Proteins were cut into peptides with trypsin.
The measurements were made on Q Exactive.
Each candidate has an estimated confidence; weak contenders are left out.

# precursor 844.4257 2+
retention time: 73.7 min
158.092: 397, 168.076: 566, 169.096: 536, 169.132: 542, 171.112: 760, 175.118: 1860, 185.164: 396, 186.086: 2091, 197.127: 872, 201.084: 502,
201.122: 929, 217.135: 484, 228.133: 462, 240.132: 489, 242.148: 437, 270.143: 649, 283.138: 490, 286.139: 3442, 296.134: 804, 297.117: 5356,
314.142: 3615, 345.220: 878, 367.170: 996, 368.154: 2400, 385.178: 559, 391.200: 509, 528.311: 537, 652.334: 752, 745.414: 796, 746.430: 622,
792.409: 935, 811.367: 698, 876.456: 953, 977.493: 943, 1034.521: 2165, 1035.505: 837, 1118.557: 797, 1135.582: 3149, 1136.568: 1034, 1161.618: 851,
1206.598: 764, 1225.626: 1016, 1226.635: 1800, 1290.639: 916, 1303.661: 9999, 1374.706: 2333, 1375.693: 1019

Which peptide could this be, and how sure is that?
QGQAPATGTMGTLEGLR
Confidence in the match: 0.99

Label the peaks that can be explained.
158.092 → a2
168.076 → b2-H2O
169.096 → AP internal
171.112 → GL internal
175.118 → y1
186.086 → b2
240.132 → APA internal
270.143 → PAT internal
296.134 → b3-H2O
297.117 → b3-NH3
314.142 → b3
345.220 → y3
367.170 → b4-H2O
368.154 → b4-NH3
385.178 → b4
652.334 → y13^2
745.414 → y7
876.456 → y8
977.493 → y9
1034.521 → y10
1118.557 → y11-NH3
1135.582 → y11
1206.598 → y12
1303.661 → y13
1374.706 → y14

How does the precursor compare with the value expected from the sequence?
Calc. m/z 844.4252, error +0.5 ppm.